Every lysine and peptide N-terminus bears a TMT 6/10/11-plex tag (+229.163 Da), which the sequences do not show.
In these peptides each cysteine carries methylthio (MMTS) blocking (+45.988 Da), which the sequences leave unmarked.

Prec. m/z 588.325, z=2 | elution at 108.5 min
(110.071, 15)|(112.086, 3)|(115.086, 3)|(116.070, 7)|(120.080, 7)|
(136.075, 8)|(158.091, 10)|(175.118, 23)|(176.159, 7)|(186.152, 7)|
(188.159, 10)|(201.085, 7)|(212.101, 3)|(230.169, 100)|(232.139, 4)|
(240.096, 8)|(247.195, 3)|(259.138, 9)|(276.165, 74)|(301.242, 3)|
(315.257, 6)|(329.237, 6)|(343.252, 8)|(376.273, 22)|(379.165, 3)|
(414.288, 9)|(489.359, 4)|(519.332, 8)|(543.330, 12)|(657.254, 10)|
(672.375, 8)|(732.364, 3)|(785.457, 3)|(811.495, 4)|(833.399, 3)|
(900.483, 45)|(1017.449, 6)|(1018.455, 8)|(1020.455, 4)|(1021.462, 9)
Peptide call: LAEELDTR, probability 0.99
Mods: only the fixed ones
Matched intensity: 65%
Measured neutral mass: 1174.635 Da
Residues whose order the peaks leave open: none
Ions assigned: 175.118 (y1); 276.165 (y2); 833.399 (y7); 343.252 (b1); 414.288 (b2); 543.330 (b3); 672.375 (b4); 785.457 (b5); 900.483 (b6); 158.091 (y1-NH3); 259.138 (y2-NH3); 315.257 (a1); 201.085 (AE internal); 112.086 (immonium R-NH3); 230.169 (intact tag)

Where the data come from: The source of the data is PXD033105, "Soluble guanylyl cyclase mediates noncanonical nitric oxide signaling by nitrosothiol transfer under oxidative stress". Species in the dataset: Mus musculus and Rattus norvegicus. The study asks how soluble guanylyl cyclase (GC1) alpha subunit transfers nitrosothiols to other proteins (transnitrosation) under oxidative stress, including to oxidized thioredoxin 1 and RhoA. Cysteine S-nitrosation targets were identified by TMT-labelled quantitative proteomics with biotin-switch enrichment of modified peptides. The proteins were cleaved with trypsin. Measured on Q Exactive HF.